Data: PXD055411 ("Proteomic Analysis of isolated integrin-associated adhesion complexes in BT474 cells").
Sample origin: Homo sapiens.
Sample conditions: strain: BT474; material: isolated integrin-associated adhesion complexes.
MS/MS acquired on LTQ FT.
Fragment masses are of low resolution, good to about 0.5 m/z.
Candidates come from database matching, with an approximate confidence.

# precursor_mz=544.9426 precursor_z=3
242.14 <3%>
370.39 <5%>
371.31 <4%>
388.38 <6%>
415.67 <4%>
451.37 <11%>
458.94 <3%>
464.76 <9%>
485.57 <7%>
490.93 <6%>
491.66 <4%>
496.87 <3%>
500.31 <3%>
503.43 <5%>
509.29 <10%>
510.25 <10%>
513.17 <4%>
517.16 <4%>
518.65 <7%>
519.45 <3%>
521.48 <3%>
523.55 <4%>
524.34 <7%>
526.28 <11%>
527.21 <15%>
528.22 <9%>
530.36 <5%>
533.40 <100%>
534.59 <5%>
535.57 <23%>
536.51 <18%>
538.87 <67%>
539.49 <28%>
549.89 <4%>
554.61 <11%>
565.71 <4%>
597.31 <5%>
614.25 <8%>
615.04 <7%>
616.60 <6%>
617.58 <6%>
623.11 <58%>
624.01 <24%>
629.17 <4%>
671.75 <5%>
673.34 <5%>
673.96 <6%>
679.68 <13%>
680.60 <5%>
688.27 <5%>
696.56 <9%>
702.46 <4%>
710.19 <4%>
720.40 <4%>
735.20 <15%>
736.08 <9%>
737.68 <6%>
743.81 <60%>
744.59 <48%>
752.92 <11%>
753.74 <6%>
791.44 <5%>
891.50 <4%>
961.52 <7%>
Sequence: no confident match
Measured neutral mass: 1631.806 Da